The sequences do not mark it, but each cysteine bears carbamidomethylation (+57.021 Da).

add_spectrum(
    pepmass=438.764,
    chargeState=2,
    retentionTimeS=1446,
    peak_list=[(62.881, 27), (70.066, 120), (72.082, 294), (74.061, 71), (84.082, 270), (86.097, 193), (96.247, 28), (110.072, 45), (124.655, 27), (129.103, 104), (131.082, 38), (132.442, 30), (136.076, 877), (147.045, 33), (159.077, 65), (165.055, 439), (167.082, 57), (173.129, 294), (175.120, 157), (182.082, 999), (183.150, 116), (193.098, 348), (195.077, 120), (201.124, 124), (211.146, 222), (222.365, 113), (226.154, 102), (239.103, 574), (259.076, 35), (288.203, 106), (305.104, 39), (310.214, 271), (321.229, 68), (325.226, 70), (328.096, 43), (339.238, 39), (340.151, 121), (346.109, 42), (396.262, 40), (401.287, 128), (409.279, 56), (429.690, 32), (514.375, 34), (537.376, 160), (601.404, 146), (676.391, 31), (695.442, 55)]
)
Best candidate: KPLVVTGY - 0.95
Modified residues: none | Theoretical neutral mass: 875.5117 Da | Matched intensity: 68% | Cleavages seen: 5 of 7 | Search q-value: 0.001 | Protein: Pyruvate decarboxylase (SMACR_04539, A0A8S8ZR47) | Location: 239-246 | Protein's organism: Sordaria macrospora | Neutral mass: 875.513 Da | Peptide ends: one end was not made by the enzyme | Residues the ladder does not order: K1-P2
Peak assignments: [(182.082, "y1"), (136.076, "imm. Y"), (239.103, "y2"), (173.129, "int. VT-CO"), (72.082, "imm. V"), (310.214, "int. PLV"), (84.082, "imm. K-NH3"), (211.146, "b4-NH3²⁺"), (86.097, "imm. L/I"), (537.376, "b5"), (201.124, "int. VT"), (340.151, "y3"), (70.066, "imm. P"), (226.154, "b2"), (74.061, "imm. T"), (321.229, "b3-H2O"), (159.077, "int. TG"), (409.279, "int. PLVV"), (695.442, "b7"), (339.238, "b3"), (131.082, "int. TG-CO")]

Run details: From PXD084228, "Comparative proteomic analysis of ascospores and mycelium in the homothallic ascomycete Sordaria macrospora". Species sampled: Sordaria macrospora. Recorded for this sample: genotype: wild type; medium: SWG medium. Proteolytic enzyme: trypsin. Recorded with HCD fragmentation (instrument: Q Exactive HF).